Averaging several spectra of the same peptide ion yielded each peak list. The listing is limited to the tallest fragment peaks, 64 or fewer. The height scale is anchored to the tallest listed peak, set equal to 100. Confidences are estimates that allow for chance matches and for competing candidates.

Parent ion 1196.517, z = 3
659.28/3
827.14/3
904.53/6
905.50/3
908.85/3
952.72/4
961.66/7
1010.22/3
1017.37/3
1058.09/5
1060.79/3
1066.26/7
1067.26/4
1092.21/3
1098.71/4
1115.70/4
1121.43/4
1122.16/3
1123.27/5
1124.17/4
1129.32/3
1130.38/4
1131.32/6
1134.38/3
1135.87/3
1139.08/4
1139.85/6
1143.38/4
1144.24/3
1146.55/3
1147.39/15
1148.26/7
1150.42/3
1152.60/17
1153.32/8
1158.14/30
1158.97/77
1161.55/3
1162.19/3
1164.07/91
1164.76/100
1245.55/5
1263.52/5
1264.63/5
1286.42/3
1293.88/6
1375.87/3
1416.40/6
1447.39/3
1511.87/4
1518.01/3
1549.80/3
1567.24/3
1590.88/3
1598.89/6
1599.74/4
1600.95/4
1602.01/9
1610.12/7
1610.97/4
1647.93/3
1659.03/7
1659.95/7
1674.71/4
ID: RDS(+79.97)KKGNEMNTDYMYSNNNNNIYANYVFK (uncertain, 40%); else RDSKKGNEMNT(+79.97)DYMYSNNNNNIYANYVFK (outside chance, 25%); else RDSKKGNEMNTDYMYS(+79.97)NNNNNIYANYVFK (outside chance, 10%); else RDSKKGNEMNTDY(+79.97)MYSNNNNNIYANYVFK (outside chance, 10%)
Fragment assignments (best match): 904.53 y7+ | 1017.37 y8+ | 1245.55 y10+ | 1674.71 y14+ | 827.14 b14-H3PO4++ | 1598.89 b27-H3PO4++ | 1164.07 precursor-H3PO4+++ | 905.50 y7+ isotope

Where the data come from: The specimen is from Plasmodium falciparum. The data were collected using CID fragmentation. Fragment m/z values are accurate only to about 0.5.